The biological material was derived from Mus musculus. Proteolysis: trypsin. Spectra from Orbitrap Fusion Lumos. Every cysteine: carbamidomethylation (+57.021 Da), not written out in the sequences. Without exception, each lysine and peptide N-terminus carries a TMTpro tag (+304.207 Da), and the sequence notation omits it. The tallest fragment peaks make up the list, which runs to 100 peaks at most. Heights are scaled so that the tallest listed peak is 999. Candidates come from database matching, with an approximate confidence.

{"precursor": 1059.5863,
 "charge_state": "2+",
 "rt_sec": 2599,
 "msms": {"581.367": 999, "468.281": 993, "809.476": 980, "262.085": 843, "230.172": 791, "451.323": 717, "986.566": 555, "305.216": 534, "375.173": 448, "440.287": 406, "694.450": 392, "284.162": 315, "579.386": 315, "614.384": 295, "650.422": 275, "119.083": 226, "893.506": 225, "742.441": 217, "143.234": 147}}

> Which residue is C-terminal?
Residue: lysine (K).

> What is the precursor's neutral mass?
First m/z − 1.00728, then × 2: 2117.158 Da.

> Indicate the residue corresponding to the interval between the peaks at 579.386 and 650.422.
Gap: 71.036 | Match: alanine (A) | Residue mass: 71.037

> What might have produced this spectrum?
YLIDISSENEAQK (confidence 99%)

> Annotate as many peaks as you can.
451.323 y1 | 579.386 y2 | 650.422 y3 | 893.506 y5 | 468.281 b1 | 581.367 b2 | 694.450 b3 | 809.476 b4 | 440.287 a1 | 305.216 intact tag

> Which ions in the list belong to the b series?
b1, b2, b3 and b4.